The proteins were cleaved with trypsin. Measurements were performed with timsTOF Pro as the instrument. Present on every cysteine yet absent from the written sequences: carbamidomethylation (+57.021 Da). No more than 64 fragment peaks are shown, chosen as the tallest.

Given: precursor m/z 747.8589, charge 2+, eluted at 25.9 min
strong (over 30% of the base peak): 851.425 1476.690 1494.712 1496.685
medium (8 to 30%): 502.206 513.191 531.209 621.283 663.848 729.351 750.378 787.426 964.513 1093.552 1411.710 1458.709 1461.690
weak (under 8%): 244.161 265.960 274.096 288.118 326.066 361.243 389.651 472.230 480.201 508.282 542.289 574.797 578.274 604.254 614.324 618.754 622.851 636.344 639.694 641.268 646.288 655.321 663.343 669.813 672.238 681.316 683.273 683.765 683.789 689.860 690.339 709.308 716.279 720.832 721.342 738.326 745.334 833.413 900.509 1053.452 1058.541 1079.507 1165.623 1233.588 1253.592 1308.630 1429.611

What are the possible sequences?
GEGSAELTNQM[Oxidation]ITK [0.99]

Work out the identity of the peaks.
288.118 -> internal-SAE | 361.243 -> y3 | 508.282 -> y4 | 513.191 -> b6-H2O | 531.209 -> b6 | 636.344 -> y5 | 745.334 -> b8 | 750.378 -> y6 | 787.426 -> y7-CH4SO | 833.413 -> y7-H2O | 851.425 -> y7 | 900.509 -> y8-CH4SO | 964.513 -> y8 | 1093.552 -> y9 | 1308.630 -> y12 | 1494.712 -> p